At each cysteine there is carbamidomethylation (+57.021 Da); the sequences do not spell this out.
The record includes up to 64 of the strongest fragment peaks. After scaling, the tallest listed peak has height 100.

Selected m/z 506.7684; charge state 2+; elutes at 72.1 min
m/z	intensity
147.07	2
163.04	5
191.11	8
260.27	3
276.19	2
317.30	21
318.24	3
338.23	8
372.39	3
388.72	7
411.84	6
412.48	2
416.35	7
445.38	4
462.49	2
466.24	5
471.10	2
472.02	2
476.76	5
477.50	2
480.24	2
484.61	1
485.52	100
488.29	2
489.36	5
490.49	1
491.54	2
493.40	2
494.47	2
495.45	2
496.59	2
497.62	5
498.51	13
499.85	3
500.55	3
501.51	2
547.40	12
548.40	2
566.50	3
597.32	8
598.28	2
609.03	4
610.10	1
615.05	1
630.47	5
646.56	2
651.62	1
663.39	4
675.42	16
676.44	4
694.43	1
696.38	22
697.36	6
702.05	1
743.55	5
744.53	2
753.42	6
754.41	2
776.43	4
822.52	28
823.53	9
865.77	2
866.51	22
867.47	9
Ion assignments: 147.07 (y_1); 260.27 (y_2); 317.30 (y_3); 416.35 (y_4); 547.40 (y_5); 675.42 (y_6); 822.52 (y_7); 411.84 (y_7++); 191.11 (b_1); 338.23 (b_2); 466.24 (b_3); 597.32 (b_4); 696.38 (b_5); 753.42 (b_6); 866.51 (b_7); 548.40 (y_5 isotope); 598.28 (b_4 isotope); 676.44 (y_6 isotope); 697.36 (b_5 isotope); 754.41 (b_6 isotope); 823.53 (y_7 isotope); 867.47 (b_7 isotope)
Rank 1: (carb)-FFQMVGLK
Confidence: probable, 90%
Elemental formula: C48H73N11O11S | Calculated monoisotopic mass: 1011.5212 Da | Precursor mass error: +1.1 ppm | Intensity explained: 49% | Bonds covered: 7 of 7 | Protein match: Parvalbumin alpha (Pvalb, P32848) | Measured neutral mass: 1011.522 Da | Order taken from the database: none

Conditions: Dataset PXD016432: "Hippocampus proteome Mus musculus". The origin of the sample is Mus musculus. The peptides come from proteins digested with trypsin. Instrument: Orbitrap Fusion ETD, CID. Fragment m/z values are accurate only to about 0.5.